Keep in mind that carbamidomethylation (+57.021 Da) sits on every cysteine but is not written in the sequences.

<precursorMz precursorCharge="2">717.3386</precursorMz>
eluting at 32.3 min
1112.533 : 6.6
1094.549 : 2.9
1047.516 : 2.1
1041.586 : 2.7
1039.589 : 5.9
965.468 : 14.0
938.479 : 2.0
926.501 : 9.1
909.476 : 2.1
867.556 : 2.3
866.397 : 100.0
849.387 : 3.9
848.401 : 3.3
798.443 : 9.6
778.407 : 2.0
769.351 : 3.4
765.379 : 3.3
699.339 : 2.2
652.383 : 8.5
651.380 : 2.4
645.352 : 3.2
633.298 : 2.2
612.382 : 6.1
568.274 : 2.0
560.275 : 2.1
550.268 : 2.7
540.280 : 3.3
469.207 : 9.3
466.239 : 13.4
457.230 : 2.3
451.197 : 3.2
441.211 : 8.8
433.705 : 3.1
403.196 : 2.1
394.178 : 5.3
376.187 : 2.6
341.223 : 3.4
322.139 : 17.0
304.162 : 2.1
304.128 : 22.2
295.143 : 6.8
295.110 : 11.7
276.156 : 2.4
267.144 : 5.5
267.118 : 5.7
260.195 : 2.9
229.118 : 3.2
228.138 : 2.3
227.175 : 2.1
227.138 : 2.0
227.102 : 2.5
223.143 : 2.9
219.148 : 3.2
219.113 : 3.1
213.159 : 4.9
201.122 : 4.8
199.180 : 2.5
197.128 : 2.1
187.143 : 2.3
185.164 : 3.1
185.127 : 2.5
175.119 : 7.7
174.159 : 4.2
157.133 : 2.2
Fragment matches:
866.397 y8
304.128 b3-H2O
322.139 b3
965.468 y9
466.239 y4
469.207 b4
441.211 a4
175.119 y1
295.143 int(FF)
1112.533 y10
769.351 y7
540.280 a5
451.197 b4-H2O
433.705 y8++
550.268 b5-H2O
197.128 int(VP)
568.274 b5
Best hit: SSFFVPSTDGYAR [very strong]
Modified residues: none
Formula: C65H92N16O21
Explained intensity: 57%
Cleavages seen: 6 of 12
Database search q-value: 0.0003
Measured neutral mass: 1432.663 Da
Order taken from the database: S1-F3, S7-D9, G10-A12

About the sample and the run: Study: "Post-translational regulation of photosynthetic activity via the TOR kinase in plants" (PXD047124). Material from Nicotiana benthamiana was analysed. The study asks how TOR kinase regulates the chloroplast ppGpp synthase RSH3. Proteomic runs in Nicotiana benthamiana leaves test proximity labelling of proteins by TurboID-LST8 against a TurboID-YFP control (with or without co-expressed RSH3-GFP, 30 min or 2 h biotin). They also map phosphosites on immunoprecipitated RSH3 N-terminal region-GFP after TOR inhibition with AZD-8055 or a mock control. Sample details: material: leaf; treatment: biotin labelling; time: 2 h; extract: streptavidin enrichment of biotinylated proteins. Protein cleavage by trypsin. Note that the data were acquired on Q Exactive with HCD fragmentation.